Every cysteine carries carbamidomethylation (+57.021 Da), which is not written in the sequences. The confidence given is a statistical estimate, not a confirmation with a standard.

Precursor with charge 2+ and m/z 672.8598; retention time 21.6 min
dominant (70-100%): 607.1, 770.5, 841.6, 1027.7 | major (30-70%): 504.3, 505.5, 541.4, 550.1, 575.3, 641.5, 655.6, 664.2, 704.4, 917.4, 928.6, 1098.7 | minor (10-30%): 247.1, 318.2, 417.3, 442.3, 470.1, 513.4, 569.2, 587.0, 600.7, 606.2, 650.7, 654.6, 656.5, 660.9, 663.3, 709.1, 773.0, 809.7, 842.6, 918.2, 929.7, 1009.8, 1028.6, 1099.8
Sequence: TAIKQVEASVANN
Est. probability: 99%
Mods: none
Molecular formula: C56H97N17O21
Precursor error: +0.4 ppm
Explained intensity: 62%
Cleavages seen: 8 of 12
Protein: Small ribosomal subunit protein bS20 (rpsT, P21477)
Residues: 30-42
Organism: Bacillus subtilis
Labelled peaks: 247.1 [y2 +NN] | 318.2 [y3 +A] | 417.3 [y4 +V] | 504.3 [y5 +S] | 575.3 [y6 +A] | 704.4 [y7 +E] | 587.0 [y11(2+)] | 641.5 [b6] | 770.5 [b7 +E] | 841.6 [b8 +A] | 928.6 [b9 +S] | 1027.7 [b10 +V] | 1098.7 [b11 +A] | 550.1 [b11(2+)] | 607.1 [b12(2+) +N] | 664.2 [prec-18(2+)] | 842.6 [b8 13C] | 929.7 [b9 13C] | 1028.6 [b10 13C] | 1099.8 [b11 13C]

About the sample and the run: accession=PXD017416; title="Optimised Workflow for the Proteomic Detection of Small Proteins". The biological source of the sample is Bacillus subtilis subsp. subtilis str. 168. Sample conditions: strain: 168 trp+; material: cells (intracellular proteins); extract: Arg-C digest; method: LTQ Orbitrap Elite, CID. Fragmented using CID. Low-resolution MS/MS; allow 0.5 m/z on fragment masses.